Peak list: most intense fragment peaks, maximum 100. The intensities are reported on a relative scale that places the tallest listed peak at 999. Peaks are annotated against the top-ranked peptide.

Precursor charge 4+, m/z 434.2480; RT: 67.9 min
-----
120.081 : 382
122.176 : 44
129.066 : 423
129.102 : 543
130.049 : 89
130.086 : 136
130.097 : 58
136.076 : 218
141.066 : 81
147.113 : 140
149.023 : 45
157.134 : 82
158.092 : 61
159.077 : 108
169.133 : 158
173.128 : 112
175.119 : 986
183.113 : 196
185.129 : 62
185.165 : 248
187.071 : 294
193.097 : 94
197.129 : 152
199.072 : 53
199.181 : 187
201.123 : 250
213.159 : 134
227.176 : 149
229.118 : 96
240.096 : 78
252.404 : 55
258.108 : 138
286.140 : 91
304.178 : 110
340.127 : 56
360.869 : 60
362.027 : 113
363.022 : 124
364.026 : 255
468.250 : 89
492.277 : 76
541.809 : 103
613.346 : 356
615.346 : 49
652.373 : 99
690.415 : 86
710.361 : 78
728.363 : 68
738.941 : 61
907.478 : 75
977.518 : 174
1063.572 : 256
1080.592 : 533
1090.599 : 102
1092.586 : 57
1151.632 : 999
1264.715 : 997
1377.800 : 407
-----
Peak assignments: 175.119 -> y1 +R; 613.346 -> y4 +YFK; 492.277 -> y7²⁺ +VRD; 1080.592 -> y8 +P; 360.869 -> y8³⁺; 1151.632 -> y9 +A; 1264.715 -> y10 +L; 1377.800 -> y11 +L; 738.941 -> y12²⁺ +V; 129.066 -> b2 +AG; 258.108 -> b3 +E; 158.092 -> y1-NH3; 710.361 -> y5-H2O; 1063.572 -> y8-NH3; 240.096 -> b3-H2O; 157.134 -> int LA-CO; 159.077 -> int GE-CO; 169.133 -> int PV-CO; 185.129 -> int LA; 185.165 -> int VL-CO; 187.071 -> int GE; 197.129 -> int PV; 199.181 -> int LL-CO; 201.123 -> int EV-CO; 213.159 -> int VL; 227.176 -> int LL; 229.118 -> int EV; 286.140 -> int GEV; 120.081 -> immonium F; 136.076 -> immonium Y
Ranked matches:
#1 AGEVLLAPVRDYFKR, 0.99
PTMs: none | Theoretical neutral mass: 1732.9624 Da | Share of listed intensity explained: 72% | Bonds covered: 9 of 14 | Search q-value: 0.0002 | Protein: Glucokinase (glcK, A0A0B6AI52) | Order not fixed by the main ion series: A1-G2, V9-D11, Y12-K14

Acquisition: The material is from Priestia megaterium NBRC 15308 = ATCC 14581. Proteomic analysis of Priestia megaterium cells on a Q Exactive mass spectrometer. Sample conditions: strain: NBRC 15308 (ATCC 14581). Digestion of the proteins employed trypsin. These spectra were measured on Q Exactive.